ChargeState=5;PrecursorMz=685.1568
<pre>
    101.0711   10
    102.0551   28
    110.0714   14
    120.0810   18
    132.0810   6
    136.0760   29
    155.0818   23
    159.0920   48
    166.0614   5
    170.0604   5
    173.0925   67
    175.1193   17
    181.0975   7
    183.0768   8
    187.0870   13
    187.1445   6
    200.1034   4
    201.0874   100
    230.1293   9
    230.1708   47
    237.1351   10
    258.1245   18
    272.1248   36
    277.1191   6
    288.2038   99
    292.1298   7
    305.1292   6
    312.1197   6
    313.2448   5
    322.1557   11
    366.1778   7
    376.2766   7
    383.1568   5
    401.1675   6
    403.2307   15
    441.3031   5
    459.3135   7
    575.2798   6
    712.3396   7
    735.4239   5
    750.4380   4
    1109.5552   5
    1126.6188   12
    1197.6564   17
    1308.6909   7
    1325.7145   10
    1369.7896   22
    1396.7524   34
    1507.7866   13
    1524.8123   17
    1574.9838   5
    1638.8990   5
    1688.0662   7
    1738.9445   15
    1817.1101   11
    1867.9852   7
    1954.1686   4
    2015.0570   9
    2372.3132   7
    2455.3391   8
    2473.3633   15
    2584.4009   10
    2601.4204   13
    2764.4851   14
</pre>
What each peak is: y1 175.1193; y2 288.2038; y3 403.2307; y5 575.2798; y6 712.3396; y8 1126.6188; y9 1197.6564; y10 1325.7145; y11 1396.7524; y12 1524.8123; y14 1738.9445; y15 1867.9852; y16 2015.0570; y17 2372.3132; y18 2473.3633; y19 2601.4204; y20 2764.4851; b2 201.0874; b3 272.1248; b4 401.1675; y10-NH3 1308.6909; y12-NH3 1507.7866; y18-H2O 2455.3391; y19-NH3 2584.4009; b2-H2O 183.0768; b4-H2O 383.1568; a2 173.0925; int. QA 200.1034; int. AW-CO 230.1293; int. AW 258.1245; int. FE 277.1191; int. YQ 292.1298; int. TK(tmt)-H2O 441.3031; int. TK(tmt) 459.3135; int. TK(tmt)FE 735.4239; int. YQTK(tmt) 750.4380; imm(Q) 101.0711; imm(E) 102.0551; imm(H) 110.0714; imm(F) 120.0810; imm(Y) 136.0760; imm(W) 159.0920; cleaved tag 230.1708
Proposed peptides:
  AEAEAWYQTK(tmt)FETLQAQAGK(tmt)HGDDLR 0.99
Modified residues: a TMT 6/10/11-plex tag on K10 and a TMT 6/10/11-plex tag on K20
Elemental formula: C146[13C]8H235N39[15N]2O47
Backbone bonds with an ion: 20 of 25
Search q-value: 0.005
From protein: Keratin, type II cytoskeletal 7 (KRT7, P08729)
Measured neutral mass: 3420.748 Da

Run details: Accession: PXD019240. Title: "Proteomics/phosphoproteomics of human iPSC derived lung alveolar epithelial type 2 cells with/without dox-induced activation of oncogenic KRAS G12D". Derived from Homo sapiens. Sample conditions: strain: iPSC line with NKX2-1 GFP and SFTPC tdTomato reporters; material: iPSC-derived alveolar epithelial type 2 cells; genotype: doxycycline-inducible KRAS G12D in AAVS1; extract: whole proteome; tmt mix: doxycycline vs vehicle. Protease used: trypsin. Which instrument? Q Exactive HF-X. The software merged each recognised isotope cluster into one peak at charge 1.